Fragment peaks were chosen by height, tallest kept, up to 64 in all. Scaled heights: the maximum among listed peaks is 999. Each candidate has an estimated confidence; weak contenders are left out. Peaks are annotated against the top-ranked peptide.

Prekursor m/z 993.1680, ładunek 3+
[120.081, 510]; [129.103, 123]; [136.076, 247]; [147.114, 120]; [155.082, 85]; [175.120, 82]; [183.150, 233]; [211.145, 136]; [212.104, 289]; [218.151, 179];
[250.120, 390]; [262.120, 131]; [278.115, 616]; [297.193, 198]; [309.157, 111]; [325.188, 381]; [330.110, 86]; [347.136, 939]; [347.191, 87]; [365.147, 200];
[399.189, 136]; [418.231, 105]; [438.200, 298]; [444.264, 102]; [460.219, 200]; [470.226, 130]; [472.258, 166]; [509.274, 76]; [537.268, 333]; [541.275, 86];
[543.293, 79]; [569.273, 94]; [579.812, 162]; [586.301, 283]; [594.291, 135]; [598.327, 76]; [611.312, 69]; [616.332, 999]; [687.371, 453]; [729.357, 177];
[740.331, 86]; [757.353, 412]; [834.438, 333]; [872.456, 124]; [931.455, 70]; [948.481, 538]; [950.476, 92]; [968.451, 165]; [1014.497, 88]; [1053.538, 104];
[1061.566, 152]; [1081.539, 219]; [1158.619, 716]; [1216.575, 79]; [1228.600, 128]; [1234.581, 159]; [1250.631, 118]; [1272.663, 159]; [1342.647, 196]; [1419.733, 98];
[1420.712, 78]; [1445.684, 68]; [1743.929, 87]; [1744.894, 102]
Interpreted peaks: 147.114 y(1) +K | 218.151 y(2) +A | 347.191 y(3) +E | 418.231 y(4) +A | 616.332 y(6) +PT | 687.371 y(7) +A | 834.438 y(8) +F | 948.481 y(9) +N | 1061.566 y(10) +L | 1158.619 y(11) +P | 579.812 y(11)++ | 1272.663 y(12) +N | 1419.733 y(13) +F | 872.456 y(17)++ | 1250.631 y(24)++ | 278.115 b(2) +NY | 365.147 b(3) +S | 1014.497 b(9) | 1234.581 b(11) +GY | 1445.684 b(14) +PGG | 129.103 y(1)-H2O | 598.327 y(6)-H2O | 931.455 y(9)-NH3 | 347.136 b(3)-H2O | 460.219 b(4)-H2O | 1216.575 b(11)-H2O | 250.120 a(2) | 155.082 internal PG | 183.150 internal LP-CO | 211.145 internal LP | 212.104 internal PN | 262.120 internal FN | 309.157 internal PPN | 325.188 internal NPL | 399.189 internal PTAE | 438.200 internal PPNE | 470.226 internal PTAEA | 472.258 internal IFNP | 537.268 internal PPNEV | 543.293 internal PLNFA | 586.301 internal PGGIFN | 594.291 internal PPNEVG | 120.081 F immonium | 136.076 Y immonium
First choice: NYSLPPNEVGYPGGIFNPLNFAPTAEAK [very likely, 90%]
Elemental formula: C138H201N33O41
Precursor error: +5.5 ppm
Intensity explained: 81%
Observed mass: 2976.482 Da

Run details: Proteolytic enzyme: trypsin. The fragments were produced by HCD.